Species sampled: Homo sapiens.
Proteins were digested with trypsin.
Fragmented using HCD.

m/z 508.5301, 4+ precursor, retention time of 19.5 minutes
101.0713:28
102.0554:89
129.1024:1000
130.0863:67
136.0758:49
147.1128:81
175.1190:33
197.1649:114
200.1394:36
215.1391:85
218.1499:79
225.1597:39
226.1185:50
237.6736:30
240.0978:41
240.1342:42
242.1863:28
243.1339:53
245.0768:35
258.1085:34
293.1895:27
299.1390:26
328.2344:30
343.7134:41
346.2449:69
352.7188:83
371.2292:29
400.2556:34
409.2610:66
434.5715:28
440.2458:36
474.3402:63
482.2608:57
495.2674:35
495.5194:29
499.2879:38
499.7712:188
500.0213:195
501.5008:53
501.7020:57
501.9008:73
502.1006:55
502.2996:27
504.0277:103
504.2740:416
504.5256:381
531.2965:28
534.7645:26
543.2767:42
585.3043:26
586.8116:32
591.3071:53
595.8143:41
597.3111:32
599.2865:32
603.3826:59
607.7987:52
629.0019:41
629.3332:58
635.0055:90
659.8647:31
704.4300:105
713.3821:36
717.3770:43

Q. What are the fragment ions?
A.
y1	147.1128
y2	218.1499
y3	346.2449
y4	474.3402
y4(2+)	237.6736
y5	603.3826
y6	704.4300
y6(2+)	352.7188
y7(2+)	409.2610
y9(2+)	531.2965
y10(2+)	595.8143
y11(2+)	659.8647
y11(3+)	440.2458
y12(2+)	717.3770
y15(3+)	597.3111
y16(3+)	635.0055
b2	242.1863
b3	371.2292
b4	499.2879
b6	713.3821
b9(2+)	543.2767
b10(2+)	607.7987
b16(3+)	629.0019
y1-18	129.1024
y1-17	130.0863
y2-18	200.1394
y3-18	328.2344
y5-18(2+)	293.1895
y6-18(2+)	343.7134
y7-18(2+)	400.2556
y10-18(2+)	586.8116
b2-17	225.1597
b4-17	482.2608
b9-17(2+)	534.7645
b10-17(2+)	599.2865
prec-18(4+)	504.0277
prec-17(4+)	504.2740
internal IT	215.1391
internal EQ-18	240.0978
internal IE	243.1339
internal ED	245.0768
internal EQ	258.1085
Imm-Q	101.0713
Imm-E	102.0554
prec-17(4+) 13C	504.5256
b16(3+) 13C	629.3332

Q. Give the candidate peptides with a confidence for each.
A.
1. KIEQVDKEDEITEKKAK | 0.99

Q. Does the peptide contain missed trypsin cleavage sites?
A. 4 in total, after K1, K7, K14 and K15.

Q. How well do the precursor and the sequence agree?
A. Calculation gives m/z 508.5297, hence an error of +0.9 ppm.